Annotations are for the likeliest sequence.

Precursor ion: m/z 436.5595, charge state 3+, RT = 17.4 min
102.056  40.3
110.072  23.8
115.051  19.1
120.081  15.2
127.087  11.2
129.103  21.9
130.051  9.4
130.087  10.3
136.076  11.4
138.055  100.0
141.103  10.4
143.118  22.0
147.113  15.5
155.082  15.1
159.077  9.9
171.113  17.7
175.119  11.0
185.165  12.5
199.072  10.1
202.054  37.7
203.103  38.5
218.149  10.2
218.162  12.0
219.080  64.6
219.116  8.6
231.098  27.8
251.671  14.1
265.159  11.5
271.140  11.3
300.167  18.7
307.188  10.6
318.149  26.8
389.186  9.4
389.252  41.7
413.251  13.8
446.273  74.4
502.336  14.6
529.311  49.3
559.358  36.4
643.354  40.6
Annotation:
* 147.113 = y1 +K
* 389.252 = y2 +K[+114.0429]
* 446.273 = y3 +G
* 559.358 = y4 +L
* 219.080 = b2 +AM[+15.9949]
* 318.149 = b3 +V
* 389.186 = b4 +A
* 129.103 = y1-H2O
* 130.087 = y1-NH3
* 155.082 = b2-CH4SO
* 413.251 = internal-LGK[+114.0429]
* 102.056 = E immonium
Possible sequences:
  AM[+15.9949]VASGSELGK[+114.0429]K 0.99
Elemental formula: C53H94N16O20S
Calculated mass: 1306.6551 Da
Error: +1.2 ppm
Explained intensity: 39%
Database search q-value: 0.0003
Protein: Adenylate kinase 2, mitochondrial (AK2, P54819)
Species: Homo sapiens

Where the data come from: The sample originates from Homo sapiens. Sample details: strain: U2OS; material: cells; treatment: MG132 (proteasome inhibitor); dose: 10 µM; time: 4 h; medium: DMEM with 10% fetal bovine serum; extract: diGly (K-ε-GG) antibody enrichment; fraction: pool P2. Protease: trypsin. How were the spectra acquired? On Q Exactive, using HCD.